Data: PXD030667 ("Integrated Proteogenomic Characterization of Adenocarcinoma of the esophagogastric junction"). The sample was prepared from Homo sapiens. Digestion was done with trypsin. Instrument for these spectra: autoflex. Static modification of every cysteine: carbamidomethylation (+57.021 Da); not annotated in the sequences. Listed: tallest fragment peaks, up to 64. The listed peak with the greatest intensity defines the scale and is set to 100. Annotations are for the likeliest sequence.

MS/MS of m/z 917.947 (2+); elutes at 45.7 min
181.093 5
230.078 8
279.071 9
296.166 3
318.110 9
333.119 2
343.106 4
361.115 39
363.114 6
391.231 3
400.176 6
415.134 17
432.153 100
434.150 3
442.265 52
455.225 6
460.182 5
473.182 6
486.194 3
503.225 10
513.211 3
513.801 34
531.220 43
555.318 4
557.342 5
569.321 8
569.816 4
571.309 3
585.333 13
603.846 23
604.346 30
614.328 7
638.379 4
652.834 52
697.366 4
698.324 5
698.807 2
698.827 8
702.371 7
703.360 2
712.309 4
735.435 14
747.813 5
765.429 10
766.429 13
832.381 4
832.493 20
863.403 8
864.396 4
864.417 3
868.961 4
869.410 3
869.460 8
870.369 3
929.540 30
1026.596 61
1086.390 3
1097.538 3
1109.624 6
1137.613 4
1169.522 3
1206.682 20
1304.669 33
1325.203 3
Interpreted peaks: 230.08: b2 | 279.07: PT[Phospho] internal | 318.11: DMA internal | 333.12: a3 | 343.11: b3-H2O | 361.12: b3 | 391.23: PPPV internal | 415.13: b4-NH3 | 432.15: b4 | 442.27: y4 | 503.23: a5 | 513.21: b5-H2O | 513.80: y10^2+ | 531.22: b5 | 555.32: y11-H3PO4^2+ | 585.33: PPPPPV internal | 603.85: y12-H3PO4^2+ | 604.35: y12-H3PO4^2+ isotope | 638.38: y6 | 652.83: y12^2+ | 702.37: y13^2+ | 735.44: y7 | 832.49: y8 | 868.96: parent-H3PO4^2+ | 869.46: parent-H3PO4^2+ isotope | 929.54: y9 | 1026.60: y10 | 1109.62: y11-H3PO4 | 1206.68: y12-H3PO4 | 1304.67: y12
Possible identities: {"NDMAVPT[Phospho]PPPPPVPPTK": 0.99}
Elemental formula: C80H128N19O26PS
Source protein: Mediator of RNA polymerase II transcription subunit 15 (MED15, Q96RN5)
Location: 597-613
Precursor neutral mass: 1833.879 Da